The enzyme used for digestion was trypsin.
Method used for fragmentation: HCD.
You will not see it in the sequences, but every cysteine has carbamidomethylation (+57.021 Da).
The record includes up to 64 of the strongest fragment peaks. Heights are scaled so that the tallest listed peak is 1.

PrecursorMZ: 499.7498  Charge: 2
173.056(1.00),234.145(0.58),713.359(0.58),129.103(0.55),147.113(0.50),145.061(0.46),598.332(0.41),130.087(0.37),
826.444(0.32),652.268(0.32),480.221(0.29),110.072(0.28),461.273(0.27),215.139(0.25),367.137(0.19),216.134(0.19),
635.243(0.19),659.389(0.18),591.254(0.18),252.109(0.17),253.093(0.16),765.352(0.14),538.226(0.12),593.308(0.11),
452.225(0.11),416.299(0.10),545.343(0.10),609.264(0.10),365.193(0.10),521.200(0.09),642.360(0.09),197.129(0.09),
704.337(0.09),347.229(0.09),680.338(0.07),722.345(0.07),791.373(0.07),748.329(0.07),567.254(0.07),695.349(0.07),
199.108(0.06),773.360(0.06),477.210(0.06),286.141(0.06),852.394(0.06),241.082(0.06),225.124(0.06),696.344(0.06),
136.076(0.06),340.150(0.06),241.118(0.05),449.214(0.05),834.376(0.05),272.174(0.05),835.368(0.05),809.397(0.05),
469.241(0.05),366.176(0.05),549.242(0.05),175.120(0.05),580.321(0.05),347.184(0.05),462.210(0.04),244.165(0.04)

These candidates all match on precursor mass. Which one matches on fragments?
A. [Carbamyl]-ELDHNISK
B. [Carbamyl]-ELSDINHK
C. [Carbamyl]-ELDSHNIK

Answer: A
Matched b and y fragment ions: 13 for A, 6 for B and 7 for C.

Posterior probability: 0.99
Identified fragments: 110.07: Imm-H | 129.10: y1-18 | 130.09: y1-17 | 145.06: a1 | 147.11: y1 | 173.06: b1 | 216.13: y2-18 | 234.15: y2 | 252.11: int(HN) | 253.09: int(DH) | 286.14: b2 | 347.23: y3 | 365.19: int(HNI) | 366.18: int(LDH) | 367.14: int(DHN) | 452.23: int(HNIS) | 461.27: y4 | 480.22: int(LDHN) | 538.23: b4 | 580.32: y5-18 | 598.33: y5 | 635.24: b5-17 | 652.27: b5 | 695.35: y6-18 | 713.36: y6 | 748.33: b6-17 | 765.35: b6 | 826.44: y7 | 834.38: b7-18 | 835.37: b7-17 | 852.39: b7